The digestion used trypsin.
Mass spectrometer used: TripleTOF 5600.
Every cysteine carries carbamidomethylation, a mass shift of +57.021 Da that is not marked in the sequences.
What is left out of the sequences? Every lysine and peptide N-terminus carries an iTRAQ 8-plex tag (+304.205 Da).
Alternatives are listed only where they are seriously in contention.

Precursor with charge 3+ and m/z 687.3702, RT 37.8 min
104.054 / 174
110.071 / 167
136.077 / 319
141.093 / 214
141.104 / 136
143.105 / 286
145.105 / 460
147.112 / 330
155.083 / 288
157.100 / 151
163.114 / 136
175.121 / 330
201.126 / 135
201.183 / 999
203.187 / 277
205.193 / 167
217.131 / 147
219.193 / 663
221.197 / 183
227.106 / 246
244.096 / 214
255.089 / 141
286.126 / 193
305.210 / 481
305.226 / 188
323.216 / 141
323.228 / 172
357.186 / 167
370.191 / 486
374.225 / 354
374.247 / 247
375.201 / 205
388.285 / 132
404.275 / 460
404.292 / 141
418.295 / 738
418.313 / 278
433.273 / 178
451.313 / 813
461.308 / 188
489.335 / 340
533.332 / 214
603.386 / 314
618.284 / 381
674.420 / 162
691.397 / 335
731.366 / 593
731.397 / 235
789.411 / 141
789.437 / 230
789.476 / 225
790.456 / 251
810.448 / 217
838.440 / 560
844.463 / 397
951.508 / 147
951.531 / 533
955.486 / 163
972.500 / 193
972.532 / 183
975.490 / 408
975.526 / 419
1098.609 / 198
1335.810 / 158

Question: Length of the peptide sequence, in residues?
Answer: Number of residues: 16.

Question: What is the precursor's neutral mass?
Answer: It comes to 2059.089 Da, via (m/z − 1.00728) × 3.

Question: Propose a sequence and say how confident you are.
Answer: IANADADLQLLNEAER
ID confidence: 0.99

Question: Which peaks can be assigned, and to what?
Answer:
175.121  y1
375.201  y3
618.284  y5
731.366  y6
844.463  y7
972.500  y8
418.295  b1
489.335  b2
603.386  b3
674.420  b4
789.437  b5
975.490  b7
357.186  y3-H2O
955.486  y8-NH3
305.210  cleaved tag